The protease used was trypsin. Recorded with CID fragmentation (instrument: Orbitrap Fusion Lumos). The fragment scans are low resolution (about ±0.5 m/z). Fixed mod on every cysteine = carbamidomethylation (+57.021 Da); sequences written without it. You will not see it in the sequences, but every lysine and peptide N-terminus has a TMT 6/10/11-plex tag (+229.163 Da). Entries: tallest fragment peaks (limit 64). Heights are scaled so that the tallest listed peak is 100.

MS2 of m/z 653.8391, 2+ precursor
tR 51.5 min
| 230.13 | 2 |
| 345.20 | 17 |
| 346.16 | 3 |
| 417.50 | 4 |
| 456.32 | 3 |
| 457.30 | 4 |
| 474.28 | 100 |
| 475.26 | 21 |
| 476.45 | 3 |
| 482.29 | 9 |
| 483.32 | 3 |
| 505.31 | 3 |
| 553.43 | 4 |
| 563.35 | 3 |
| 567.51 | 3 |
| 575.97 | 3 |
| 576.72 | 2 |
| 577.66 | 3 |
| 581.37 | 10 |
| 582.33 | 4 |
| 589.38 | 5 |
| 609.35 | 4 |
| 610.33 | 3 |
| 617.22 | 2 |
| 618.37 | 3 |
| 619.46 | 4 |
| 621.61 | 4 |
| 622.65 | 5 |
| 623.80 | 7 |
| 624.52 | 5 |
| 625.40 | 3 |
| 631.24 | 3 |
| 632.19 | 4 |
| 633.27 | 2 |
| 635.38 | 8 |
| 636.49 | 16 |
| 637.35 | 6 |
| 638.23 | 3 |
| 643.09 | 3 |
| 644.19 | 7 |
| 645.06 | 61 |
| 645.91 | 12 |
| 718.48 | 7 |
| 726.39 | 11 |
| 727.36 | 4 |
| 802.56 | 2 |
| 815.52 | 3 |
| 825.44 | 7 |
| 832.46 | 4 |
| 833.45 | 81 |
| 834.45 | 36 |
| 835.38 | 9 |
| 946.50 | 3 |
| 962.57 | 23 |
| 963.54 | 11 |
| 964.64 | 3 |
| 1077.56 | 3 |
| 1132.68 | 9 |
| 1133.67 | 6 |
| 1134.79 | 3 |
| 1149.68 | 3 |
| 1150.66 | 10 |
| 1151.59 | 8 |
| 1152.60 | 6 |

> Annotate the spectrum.
y4 474.28, b5 833.45, precursor-H2O 2+ 645.06, b5 iso1 834.45, y8 962.57, y4 iso1 475.26, b1 345.20, y6 726.39, y8 iso1 963.54, b3 581.37, b8 1132.68, b2 482.29, y7 825.44, b4 718.48, b8 iso1 1133.67, y5 589.38, b3 iso1 582.33, a3 553.43, y4-NH3 457.30, y6 iso1 727.36, b2 iso1 483.32, b5-H2O 815.52, b3-H2O 563.35, y4-H2O 456.32, b6 946.50

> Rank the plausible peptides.
  DHVHDLGER [99%]

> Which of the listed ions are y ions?
y4, y5, y6, y7 and y8.

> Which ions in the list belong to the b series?
b1, b2, b3, b4, b5, b6 and b8.

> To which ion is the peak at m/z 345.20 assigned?
The annotation at m/z 345.20 is b1, which stands for the first residue (D), charge 1+.

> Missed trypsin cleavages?
Zero missed sites.